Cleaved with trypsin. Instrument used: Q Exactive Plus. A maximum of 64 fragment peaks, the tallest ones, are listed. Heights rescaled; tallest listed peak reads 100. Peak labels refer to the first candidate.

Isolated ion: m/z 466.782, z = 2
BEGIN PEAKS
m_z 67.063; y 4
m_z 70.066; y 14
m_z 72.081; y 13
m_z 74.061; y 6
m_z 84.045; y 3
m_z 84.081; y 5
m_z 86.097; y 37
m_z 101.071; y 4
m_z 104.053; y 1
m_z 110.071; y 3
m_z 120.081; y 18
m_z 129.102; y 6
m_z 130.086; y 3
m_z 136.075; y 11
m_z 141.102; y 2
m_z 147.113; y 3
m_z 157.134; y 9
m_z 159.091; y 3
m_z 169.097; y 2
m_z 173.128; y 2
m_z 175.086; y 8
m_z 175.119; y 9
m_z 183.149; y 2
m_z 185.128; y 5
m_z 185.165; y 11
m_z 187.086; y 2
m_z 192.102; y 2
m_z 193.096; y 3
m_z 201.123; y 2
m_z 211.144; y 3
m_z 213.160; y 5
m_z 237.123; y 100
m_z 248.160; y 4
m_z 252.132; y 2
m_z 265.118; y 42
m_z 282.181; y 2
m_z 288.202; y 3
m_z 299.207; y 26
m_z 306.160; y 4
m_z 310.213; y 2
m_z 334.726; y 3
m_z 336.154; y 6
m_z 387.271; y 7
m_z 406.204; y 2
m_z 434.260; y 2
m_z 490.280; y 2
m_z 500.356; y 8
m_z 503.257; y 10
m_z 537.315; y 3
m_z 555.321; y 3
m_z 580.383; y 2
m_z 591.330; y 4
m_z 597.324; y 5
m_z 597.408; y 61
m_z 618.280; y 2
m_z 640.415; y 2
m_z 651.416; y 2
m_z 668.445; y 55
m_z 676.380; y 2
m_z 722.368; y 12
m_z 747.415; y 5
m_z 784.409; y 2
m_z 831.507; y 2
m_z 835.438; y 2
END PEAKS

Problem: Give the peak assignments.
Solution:
| m/z | ion |
|---|---|
| 175.119 | y1 |
| 288.202 | y2 |
| 387.271 | y3 |
| 500.356 | y4 |
| 597.408 | y5 |
| 299.207 | y5++ |
| 668.445 | y6 |
| 334.726 | y6++ |
| 831.507 | y7 |
| 265.118 | b2 |
| 336.154 | b3 |
| 580.383 | y5-NH3 |
| 651.416 | y6-NH3 |
| 74.061 | a1 |
| 237.123 | a2 |
| 141.102 | internal-AP-CO |
| 169.097 | internal-AP |
| 183.149 | internal-PL-CO |
| 185.165 | internal-LV-CO |
| 211.144 | internal-PL |
| 213.160 | internal-LV |
| 282.181 | internal-APL |
| 310.213 | internal-PLV |
| 70.066 | immonium P |
| 72.081 | immonium V |
| 86.097 | immonium L/I |
| 136.075 | immonium Y |

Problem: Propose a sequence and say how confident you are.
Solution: TYAPLVLR
Estimated confidence: 0.99